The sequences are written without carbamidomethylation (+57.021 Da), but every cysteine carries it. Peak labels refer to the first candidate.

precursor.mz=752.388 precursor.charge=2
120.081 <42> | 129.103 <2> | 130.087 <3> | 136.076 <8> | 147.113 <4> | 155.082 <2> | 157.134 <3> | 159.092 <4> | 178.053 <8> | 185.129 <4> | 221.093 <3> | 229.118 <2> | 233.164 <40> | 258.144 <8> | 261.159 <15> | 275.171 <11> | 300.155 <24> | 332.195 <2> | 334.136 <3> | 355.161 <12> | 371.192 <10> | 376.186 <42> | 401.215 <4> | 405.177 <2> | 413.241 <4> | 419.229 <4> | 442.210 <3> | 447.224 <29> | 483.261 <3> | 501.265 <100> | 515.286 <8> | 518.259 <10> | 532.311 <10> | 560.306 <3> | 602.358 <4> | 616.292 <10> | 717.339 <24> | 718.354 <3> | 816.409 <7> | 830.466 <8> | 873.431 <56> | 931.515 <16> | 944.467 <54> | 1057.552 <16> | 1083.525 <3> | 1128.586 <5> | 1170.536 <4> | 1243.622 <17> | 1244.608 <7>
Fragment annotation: {"y1 +K": 147.113, "y2 +Q": 275.171, "y4 +PE": 501.265, "y5 +D": 616.292, "y6 +T": 717.339, "y7 +V": 816.409, "y8 +G": 873.431, "y9 +A": 944.467, "y10 +L": 1057.552, "y11 +A": 1128.586, "y12 +D": 1243.622, "b2 +FL": 261.159, "b3 +D": 376.186, "b4 +A": 447.224, "b5 +L": 560.306, "y1-18": 129.103, "y1-17": 130.087, "y2-17": 258.144, "y4-18": 483.261, "a2": 233.164, "a4": 419.229, "a5": 532.311, "int. AL-28": 157.134, "int. AL": 185.129, "int. LD": 229.118, "int. LDA": 300.155, "int. PEQ": 355.161, "int. DALA": 371.192, "int. LDAL": 413.241, "imm F": 120.081}
Sequence: FLDALAGVTDPEQK - very high
Chemical formula: C67H106N16O23 | Explained intensity: 84% | Cleavages seen: 11 of 13 | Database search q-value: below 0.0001 | Protein match: GMP synthase [glutamine-hydrolyzing] (guaA, A0A9R0NRH7) | Neutral mass: 1502.761 Da | Residues whose order the peaks leave open: F1-L2, P11-E12

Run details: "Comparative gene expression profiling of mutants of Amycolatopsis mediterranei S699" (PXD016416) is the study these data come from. organism=Amycolatopsis mediterranei S699. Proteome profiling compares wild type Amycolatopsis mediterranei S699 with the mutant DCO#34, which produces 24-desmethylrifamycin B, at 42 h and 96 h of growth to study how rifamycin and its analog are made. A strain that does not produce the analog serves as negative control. Conditions of this sample: material: cells. Digested with trypsin. For these measurements the instrument was Q Exactive.